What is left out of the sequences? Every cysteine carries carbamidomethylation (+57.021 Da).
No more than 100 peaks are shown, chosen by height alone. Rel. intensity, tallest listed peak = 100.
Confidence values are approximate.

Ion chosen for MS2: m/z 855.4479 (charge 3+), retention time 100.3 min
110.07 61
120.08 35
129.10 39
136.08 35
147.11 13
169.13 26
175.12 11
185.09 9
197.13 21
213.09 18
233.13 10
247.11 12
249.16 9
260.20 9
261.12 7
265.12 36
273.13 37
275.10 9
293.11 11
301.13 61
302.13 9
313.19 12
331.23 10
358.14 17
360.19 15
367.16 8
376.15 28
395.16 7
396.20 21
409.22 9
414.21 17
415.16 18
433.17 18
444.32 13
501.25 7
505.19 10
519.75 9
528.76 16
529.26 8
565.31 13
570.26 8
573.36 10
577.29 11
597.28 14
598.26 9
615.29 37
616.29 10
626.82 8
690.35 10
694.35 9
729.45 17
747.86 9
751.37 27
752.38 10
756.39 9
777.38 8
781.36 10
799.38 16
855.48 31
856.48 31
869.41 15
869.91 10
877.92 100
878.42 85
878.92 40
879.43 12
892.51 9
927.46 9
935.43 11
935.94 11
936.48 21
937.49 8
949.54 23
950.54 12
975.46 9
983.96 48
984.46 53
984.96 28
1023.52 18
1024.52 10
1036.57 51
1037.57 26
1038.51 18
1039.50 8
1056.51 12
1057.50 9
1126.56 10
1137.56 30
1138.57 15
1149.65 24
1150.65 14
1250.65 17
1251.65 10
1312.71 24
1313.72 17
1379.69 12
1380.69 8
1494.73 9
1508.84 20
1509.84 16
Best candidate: HYISNPSKEPVYLSGYGVELAIK (very strong)
Modifications: none
Mass error: -4.0 ppm
Intensity explained: 46%
Bond coverage: 19 of 22
Organism: Mus musculus
Residues whose order the peaks leave open: H1-Y2, P6-S7, G17-V18
Matched peaks: 147.11 y1, 260.20 y2, 331.23 y3, 444.32 y4, 573.36 y5, 729.45 y7, 892.51 y8, 949.54 y9, 1036.57 y10, 1149.65 y11, 1312.71 y12, 1508.84 y14, 301.13 b2, 414.21 b3, 501.25 b4, 615.29 b5, 799.38 b7, 927.46 b8, 1056.51 b9, 528.76 b9++, 577.29 b10++, 626.82 b11++, 129.10 y1-H2O, 396.20 b3-H2O, 597.28 b5-H2O, 598.26 b5-NH3, 781.36 b7-H2O, 1038.51 b9-H2O, 519.75 b9-H2O++, 273.13 a2, 169.13 int PV-CO, 185.09 int PS, 197.13 int PV, 313.19 int PSK, 360.19 int PVY, 110.07 H immonium, 136.08 Y immonium, 302.13 b2 iso1, 529.26 b9++ iso1, 616.29 b5 iso1, 950.54 y9 iso1, 1037.57 y10 iso1, 1057.50 b9 iso1, 1150.65 y11 iso1, 1313.72 y12 iso1, 1509.84 y14 iso1
Apparently also in the isolation window: EYTGFPDPYDELNSGKGEGVAYR, 3+, precursor 855.39. Ions: 175.12 y1, 293.11 b2, 409.22 y3, 565.31 y5, 694.35 y6, 751.37 y7, 1023.52 y10, 1137.56 y11, 1250.65 y12, 1379.69 y13

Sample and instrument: The analysed material came from Mus musculus. Cleavage enzyme: trypsin. Fragmentation: HCD; instrument: Orbitrap Exploris 480.